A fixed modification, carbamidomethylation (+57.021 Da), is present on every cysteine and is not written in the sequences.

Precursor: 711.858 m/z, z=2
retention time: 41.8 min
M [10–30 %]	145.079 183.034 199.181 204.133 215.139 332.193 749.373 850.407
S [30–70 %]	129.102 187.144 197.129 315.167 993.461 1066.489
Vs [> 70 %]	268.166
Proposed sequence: LTAASETGSSSVQGK 0.90
Modifications: none
Explained intensity: 73%
Backbone bonds with an ion: 5 of 14
Protein: GBF-interacting protein 1 N-terminal domain-containing protein (LOC100794903, I1JH91)
Residues: 279-293
Taxon: Glycine max
Observed mass: 1421.701 Da
Stretches of unproven order: L1-T2, S5-T7, G8-V12, G14-K15
Annotation: 129.102 -> y1-H2O, 187.144 -> a2, 197.129 -> b2-H2O, 204.133 -> y2, 215.139 -> b2, 268.166 -> b3-H2O, 315.167 -> y3-NH3, 332.193 -> y3, 749.373 -> y8, 1066.489 -> y11

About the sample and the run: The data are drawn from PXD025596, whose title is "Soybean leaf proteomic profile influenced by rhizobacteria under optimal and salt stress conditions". Species sampled: Glycine max. Leaf protein extracted with a plant total protein kit after methanol/acetone washes, tryptic digestion, shotgun LC-MS/MS on Orbitrap, Mascot search against soybean RefSeq. Experimental condition: material: leaf; setting: growth chamber, vermiculite; time: 28 days after planting. The digest was prepared with trypsin. The mass spectrometer used for acquisition was Q Exactive HF.